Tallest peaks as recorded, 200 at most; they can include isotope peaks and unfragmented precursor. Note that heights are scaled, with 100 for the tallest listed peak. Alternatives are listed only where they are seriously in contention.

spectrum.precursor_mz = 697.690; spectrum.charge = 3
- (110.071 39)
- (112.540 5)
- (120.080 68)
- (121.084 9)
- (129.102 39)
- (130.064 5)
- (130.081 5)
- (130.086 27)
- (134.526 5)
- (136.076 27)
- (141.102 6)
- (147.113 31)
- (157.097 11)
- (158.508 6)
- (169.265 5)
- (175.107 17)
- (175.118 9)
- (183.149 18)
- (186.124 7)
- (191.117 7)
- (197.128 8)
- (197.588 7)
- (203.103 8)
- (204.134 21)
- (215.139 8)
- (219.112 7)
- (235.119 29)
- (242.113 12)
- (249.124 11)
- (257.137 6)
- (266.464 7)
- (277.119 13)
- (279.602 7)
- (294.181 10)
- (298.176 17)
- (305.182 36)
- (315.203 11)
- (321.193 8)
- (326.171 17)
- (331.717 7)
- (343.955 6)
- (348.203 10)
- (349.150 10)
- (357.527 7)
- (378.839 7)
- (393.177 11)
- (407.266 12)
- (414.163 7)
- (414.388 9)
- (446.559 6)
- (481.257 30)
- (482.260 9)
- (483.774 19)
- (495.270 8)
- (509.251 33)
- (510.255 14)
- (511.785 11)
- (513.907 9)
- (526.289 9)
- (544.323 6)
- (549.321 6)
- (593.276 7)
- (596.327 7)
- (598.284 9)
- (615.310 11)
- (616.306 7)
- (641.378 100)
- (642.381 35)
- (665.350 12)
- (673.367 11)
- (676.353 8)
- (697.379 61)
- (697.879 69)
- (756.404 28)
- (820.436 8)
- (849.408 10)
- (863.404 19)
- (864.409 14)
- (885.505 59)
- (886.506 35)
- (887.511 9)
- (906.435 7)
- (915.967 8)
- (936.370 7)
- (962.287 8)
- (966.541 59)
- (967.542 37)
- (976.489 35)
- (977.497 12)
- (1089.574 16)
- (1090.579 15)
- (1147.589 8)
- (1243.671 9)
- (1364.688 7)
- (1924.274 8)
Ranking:
1. TTGLQNYAFEPIDPHLFK [0.99]
PTMs: none
Molecular formula: C98H143N23O28
Monoisotopic mass: 2090.0473 Da
Explained intensity: 48%
Backbone bonds with an ion: 10 of 17
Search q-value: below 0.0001
Peaks accounted for:
110.071: imm. H
120.080: imm. F
121.084: imm. F M+1
129.102: y1-H2O
130.086: y1-NH3
136.076: imm. Y
147.113: y1
175.107: a2
191.117: int AF-CO
203.103: b2
204.134: y3^2+
219.112: int AF
235.119: int PH
242.113: b3-H2O
249.124: int FE-CO
277.119: int FE
294.181: y2
321.193: y5^2+
326.171: int PID
348.203: int PHL
349.150: int NYA
407.266: y3
483.774: y8^2+
495.270: int PHLF
544.323: y4
598.284: b6-NH3
615.310: b6
641.378: y5
642.381: y5 M+1
673.367: int PIDPHL
756.404: y6
849.408: b8
966.541: y8
967.542: y8 M+1

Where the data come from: The analysed material came from Prevotella intermedia ATCC 25611 = DSM 20706. Experimental condition: strain: ATCC 25611; medium: brain-heart infusion and tryptic soy broth with hemin, vitamin K and cysteine; time: 24 h growth. The proteins underwent trypsin digestion. The mass spectrometer was Orbitrap Fusion Lumos.